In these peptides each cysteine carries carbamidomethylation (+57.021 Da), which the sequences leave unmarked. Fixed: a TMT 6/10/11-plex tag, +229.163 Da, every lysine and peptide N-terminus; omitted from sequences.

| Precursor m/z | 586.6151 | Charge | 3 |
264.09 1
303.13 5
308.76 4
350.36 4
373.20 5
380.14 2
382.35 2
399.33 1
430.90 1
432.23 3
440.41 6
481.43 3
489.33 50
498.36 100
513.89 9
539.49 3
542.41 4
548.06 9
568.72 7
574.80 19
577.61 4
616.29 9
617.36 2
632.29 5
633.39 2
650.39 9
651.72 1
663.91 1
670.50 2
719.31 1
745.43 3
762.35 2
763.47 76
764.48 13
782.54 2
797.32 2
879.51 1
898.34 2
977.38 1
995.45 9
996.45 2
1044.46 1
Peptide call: EFGSLPTT(ph)PSEQR (prob. 98%)
PTMs: phosphorylation on T8 | Elemental formula: C70[13C]4H118N18[15N]O28P | Mass error: -0.1 ppm | Matched intensity: 78% | Cleavages seen: 7 of 12 | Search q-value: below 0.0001 | Protein's organism: Homo sapiens | Observed mass: 1756.823 Da | Residues whose order the peaks leave open: E1-S4, P9-S10, Q12-R13
Interpreted peaks:
| m/z | ion |
|---|---|
| 303.13 | y2 |
| 308.76 | y5++ |
| 350.36 | y6-H3PO4++ |
| 432.23 | y3 |
| 481.43 | b7++ |
| 489.33 | y8-H2O++ |
| 498.36 | y8++ |
| 616.29 | y5 |
| 617.36 | y5 isotope |
| 632.29 | b4-H2O |
| 633.39 | b4-H2O isotope |
| 650.39 | b4 |
| 745.43 | b5-H2O |
| 763.47 | b5 |
| 764.48 | b5 isotope |
| 797.32 | y6 |
| 898.34 | y7 |
| 995.45 | y8 |
| 996.45 | y8 isotope |

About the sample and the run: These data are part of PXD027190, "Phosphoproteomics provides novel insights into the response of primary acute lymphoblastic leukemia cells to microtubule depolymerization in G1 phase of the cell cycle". Sample organism: Homo sapiens. Conditions of this sample: strain: ALL-5 primary acute lymphoblastic leukemia cells; material: cells (G1 phase, elutriated); health: acute lymphoblastic leukemia; medium: Iscove's Modified Dulbecco's Medium with supplements; extract: phosphopeptide enriched (TiO2 and Fe-NTA). Cleaved with trypsin. Note that the instrument was Orbitrap Fusion Lumos. Fragment tolerance: 0.5 m/z.